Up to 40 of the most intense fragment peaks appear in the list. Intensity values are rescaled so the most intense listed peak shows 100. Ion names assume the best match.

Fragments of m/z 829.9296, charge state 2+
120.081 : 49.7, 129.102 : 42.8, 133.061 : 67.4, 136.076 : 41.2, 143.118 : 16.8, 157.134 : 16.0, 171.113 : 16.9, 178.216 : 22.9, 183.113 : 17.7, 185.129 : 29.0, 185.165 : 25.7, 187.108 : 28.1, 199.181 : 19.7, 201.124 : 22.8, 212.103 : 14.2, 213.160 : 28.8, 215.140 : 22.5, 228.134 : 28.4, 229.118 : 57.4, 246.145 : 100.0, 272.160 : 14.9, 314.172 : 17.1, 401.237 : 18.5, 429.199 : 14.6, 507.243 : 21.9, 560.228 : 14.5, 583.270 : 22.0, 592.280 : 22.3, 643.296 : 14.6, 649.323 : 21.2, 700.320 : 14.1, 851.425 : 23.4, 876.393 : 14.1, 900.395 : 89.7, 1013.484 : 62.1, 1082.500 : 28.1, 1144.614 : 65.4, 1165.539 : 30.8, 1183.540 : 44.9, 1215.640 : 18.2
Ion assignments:
ion	m/z
y1	133.061
a2	157.134
int(LS-H2O)	183.113
b2	185.129
int(LV-CO)	185.165
int(LS)	201.124
int(LV)	213.160
int(TL)	215.140
y2-H2O	228.134
y2-NH3	229.118
y2	246.145
int(ALS)	272.160
b3	314.172
int(STLV)	401.237
b4	429.199
b6	643.296
b7	700.320
b9	900.395
b10	1013.484
b11-H2O	1082.500
b12-H2O	1183.540
Best match: IAEDVDGEALSTLVLN (99%)
Formula: C71H119N17O28
Share of listed intensity explained: 59%
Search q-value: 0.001
Protein: 60 kDa heat shock protein, mitochondrial (HSPD1, P10809)
Position in protein: 274-289
Species: Homo sapiens
Observed mass: 1657.845 Da
Residues the ladder does not order: I1-A2, V5-D6, E8-A9, S11-V14

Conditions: Source organism: Homo sapiens. Protease digestion: not performed. The measurements used Orbitrap Fusion Lumos as the mass spectrometer and HCD for fragmentation.